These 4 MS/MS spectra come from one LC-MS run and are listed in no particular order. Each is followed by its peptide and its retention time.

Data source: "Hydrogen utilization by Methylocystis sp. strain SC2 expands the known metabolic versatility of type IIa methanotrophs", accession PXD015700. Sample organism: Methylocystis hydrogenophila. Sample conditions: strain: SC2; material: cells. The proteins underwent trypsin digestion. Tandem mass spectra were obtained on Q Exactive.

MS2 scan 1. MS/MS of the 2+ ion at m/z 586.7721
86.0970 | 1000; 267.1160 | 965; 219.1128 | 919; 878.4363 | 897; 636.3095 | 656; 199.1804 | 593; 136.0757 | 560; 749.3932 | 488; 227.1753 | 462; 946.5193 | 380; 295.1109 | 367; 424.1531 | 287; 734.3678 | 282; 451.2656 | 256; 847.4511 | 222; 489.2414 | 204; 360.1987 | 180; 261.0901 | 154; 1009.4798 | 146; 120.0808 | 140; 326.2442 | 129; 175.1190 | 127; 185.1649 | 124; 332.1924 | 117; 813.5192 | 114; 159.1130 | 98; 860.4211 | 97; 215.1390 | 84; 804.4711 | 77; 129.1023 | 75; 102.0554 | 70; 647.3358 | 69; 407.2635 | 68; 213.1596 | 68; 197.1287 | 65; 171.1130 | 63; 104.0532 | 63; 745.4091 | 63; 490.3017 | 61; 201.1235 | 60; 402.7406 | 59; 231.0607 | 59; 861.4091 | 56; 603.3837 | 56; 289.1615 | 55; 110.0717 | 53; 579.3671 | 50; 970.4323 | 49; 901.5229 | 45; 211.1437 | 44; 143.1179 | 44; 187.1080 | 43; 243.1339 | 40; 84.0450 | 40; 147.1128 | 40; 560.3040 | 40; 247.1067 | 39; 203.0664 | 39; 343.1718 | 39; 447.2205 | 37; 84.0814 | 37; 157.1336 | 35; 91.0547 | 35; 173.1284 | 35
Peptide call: YMEIFEANR 0.99
Labelled peaks:
84.0450  imm. E-H2O
86.0970  imm. L/I
102.0554  imm. E
104.0532  imm. M
120.0808  imm. F
136.0757  imm. Y
175.1190  y1
215.1390  internal EI-CO
243.1339  internal EI
261.0901  internal ME
267.1160  a2
289.1615  y2
295.1109  b2
343.1718  y3-NH3
360.1987  y3
424.1531  b3
489.2414  y4
636.3095  y5
749.3932  y6
860.4211  y7-H2O
861.4091  y7-NH3
878.4363  y7
1009.4798  y8
tR = 62.3 min

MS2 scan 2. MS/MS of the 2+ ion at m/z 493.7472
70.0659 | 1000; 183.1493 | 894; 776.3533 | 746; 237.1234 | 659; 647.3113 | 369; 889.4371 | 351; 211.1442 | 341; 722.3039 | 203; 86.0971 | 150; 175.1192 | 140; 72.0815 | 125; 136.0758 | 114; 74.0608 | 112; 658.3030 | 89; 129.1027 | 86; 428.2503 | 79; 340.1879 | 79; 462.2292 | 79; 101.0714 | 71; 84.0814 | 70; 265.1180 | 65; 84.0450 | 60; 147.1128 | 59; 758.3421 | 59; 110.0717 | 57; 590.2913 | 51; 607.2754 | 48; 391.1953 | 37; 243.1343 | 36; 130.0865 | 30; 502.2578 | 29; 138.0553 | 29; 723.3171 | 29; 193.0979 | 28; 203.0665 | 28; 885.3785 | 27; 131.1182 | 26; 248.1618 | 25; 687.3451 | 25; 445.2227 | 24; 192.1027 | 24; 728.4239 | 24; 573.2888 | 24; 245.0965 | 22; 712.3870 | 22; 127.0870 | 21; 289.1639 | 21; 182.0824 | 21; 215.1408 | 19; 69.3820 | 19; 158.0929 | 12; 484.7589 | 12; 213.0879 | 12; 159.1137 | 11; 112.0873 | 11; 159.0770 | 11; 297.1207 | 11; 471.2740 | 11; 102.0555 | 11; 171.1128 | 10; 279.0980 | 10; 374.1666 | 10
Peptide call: PLEGQASER 0.99
Labelled peaks:
70.0659  imm. P
84.0450  imm. E-H2O
86.0971  imm. L/I
101.0714  imm. Q
102.0555  imm. E
112.0873  imm. R-NH3
158.0929  y1-NH3
159.0770  internal AS
175.1192  y1
183.1493  a2
211.1442  b2
215.1408  internal LE-CO
243.1343  internal LE
340.1879  b3
374.1666  y3-NH3
391.1953  y3
445.2227  y8 2+
462.2292  y4
590.2913  y5
647.3113  y6
758.3421  y7-H2O
776.3533  y7
889.4371  y8
tR = 13.4 min

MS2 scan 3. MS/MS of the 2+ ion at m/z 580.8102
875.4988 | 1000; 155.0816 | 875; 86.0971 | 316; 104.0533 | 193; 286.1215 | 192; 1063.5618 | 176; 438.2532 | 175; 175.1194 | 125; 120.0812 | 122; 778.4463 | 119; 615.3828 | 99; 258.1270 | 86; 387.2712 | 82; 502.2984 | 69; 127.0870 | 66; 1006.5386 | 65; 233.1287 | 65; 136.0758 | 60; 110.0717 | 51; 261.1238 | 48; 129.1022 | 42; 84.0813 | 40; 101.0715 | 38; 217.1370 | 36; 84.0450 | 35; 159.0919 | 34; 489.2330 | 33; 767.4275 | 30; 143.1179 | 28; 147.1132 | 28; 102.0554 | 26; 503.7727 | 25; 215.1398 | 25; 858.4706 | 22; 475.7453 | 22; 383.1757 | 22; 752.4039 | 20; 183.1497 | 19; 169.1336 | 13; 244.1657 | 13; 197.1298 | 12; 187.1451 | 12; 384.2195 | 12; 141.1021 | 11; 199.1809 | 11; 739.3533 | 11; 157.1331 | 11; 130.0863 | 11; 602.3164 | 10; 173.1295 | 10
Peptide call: PGMPYLDIVR 0.99
Labelled peaks:
86.0971  imm. L/I
104.0533  imm. M
127.0870  a2
136.0758  imm. Y
155.0816  b2
175.1194  y1
233.1287  internal PY-CO
258.1270  a3
261.1238  internal PY
286.1215  b3
383.1757  b4
387.2712  y3
438.2532  y7 2+
489.2330  internal PYLD
502.2984  y4
503.7727  y8 2+
602.3164  internal PYLDI
615.3828  y5
778.4463  y6
858.4706  y7-NH3
875.4988  y7
1006.5386  y8
1063.5618  y9
tR = 80.9 min

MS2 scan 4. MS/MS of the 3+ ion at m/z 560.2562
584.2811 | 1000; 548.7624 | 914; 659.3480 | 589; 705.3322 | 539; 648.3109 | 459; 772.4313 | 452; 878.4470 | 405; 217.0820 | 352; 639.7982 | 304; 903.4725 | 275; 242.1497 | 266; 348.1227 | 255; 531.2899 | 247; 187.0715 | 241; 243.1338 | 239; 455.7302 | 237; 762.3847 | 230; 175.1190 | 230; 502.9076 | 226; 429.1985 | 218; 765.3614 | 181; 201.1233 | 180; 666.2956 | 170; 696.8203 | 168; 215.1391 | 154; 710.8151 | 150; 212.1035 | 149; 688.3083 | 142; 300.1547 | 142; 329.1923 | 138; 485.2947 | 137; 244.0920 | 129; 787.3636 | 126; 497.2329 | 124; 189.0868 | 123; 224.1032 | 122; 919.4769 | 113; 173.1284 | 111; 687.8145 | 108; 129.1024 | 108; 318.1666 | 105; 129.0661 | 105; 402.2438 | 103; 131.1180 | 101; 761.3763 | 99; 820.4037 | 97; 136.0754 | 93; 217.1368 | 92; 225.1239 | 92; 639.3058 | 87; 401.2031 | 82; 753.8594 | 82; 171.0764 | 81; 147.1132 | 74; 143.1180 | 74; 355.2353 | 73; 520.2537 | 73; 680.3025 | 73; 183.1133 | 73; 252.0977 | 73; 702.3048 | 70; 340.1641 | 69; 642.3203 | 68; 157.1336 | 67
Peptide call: DGPNQAGEYFDRPGR 0.99
Labelled peaks:
136.0754  imm. Y
175.1190  y1
252.0977  b3-H2O
329.1923  y3
340.1641  internal PNQ
455.7302  y7 2+
485.2947  y4
502.9076  y13 3+
520.2537  y8 2+
548.7624  y9 2+
584.2811  y10 2+
639.3058  y11-H2O 2+
639.7982  y11-NH3 2+
648.3109  y11 2+
696.8203  y12-NH3 2+
705.3322  y12 2+
753.8594  y13 2+
tR = 38.7 min